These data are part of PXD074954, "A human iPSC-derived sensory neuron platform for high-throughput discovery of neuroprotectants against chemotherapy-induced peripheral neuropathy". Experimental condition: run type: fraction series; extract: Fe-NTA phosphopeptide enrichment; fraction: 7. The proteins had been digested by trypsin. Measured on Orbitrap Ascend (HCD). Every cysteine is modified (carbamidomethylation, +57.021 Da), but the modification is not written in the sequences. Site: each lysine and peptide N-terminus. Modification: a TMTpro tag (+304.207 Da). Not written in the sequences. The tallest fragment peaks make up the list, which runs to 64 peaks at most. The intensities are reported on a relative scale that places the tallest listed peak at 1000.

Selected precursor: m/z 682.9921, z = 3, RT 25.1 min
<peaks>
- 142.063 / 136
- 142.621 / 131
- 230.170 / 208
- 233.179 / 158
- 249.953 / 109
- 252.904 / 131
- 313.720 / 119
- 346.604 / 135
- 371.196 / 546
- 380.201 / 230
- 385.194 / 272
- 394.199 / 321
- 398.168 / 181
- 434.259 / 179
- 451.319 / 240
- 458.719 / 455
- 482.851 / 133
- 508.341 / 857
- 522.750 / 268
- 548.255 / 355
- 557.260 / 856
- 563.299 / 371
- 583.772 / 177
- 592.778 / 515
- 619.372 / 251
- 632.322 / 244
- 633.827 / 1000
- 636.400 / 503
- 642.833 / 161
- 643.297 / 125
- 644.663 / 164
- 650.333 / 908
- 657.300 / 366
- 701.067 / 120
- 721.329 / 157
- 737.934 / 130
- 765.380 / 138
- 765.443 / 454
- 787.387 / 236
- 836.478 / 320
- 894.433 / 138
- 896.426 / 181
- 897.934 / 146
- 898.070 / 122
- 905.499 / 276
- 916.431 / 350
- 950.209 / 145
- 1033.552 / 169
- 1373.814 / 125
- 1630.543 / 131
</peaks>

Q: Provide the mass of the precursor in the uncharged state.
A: Mass (neutral) 2045.954 Da, computed as (m/z − 1.00728) × 3.

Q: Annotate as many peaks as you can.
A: 451.319 y1 +K, 508.341 y2 +G, 636.400 y3 +Q, 765.443 y4 +E, 836.478 y5 +A, 434.259 b1 +E, 563.299 b2 +E, 650.333 b3 +S, 787.387 b4 +H, 394.199 b4^2, 916.431 b5 +E, 458.719 b5^2, 522.750 b6^2 +Q, 619.372 y3-NH3, 905.499 y6-H3PO4, 1033.552 y7-H3PO4, 632.322 b3-H2O, 385.194 b4-H2O^2, 557.260 b7-H3PO4^2, 592.778 b8-H3PO4^2, 657.300 b9-H3PO4^2, 721.329 b10-H3PO4^2

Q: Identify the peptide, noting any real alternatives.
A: EESHEQS(ph)AEQGK (prob. 0.99)

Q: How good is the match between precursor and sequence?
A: From the calculated m/z, 682.9924, an error of -0.4 ppm follows.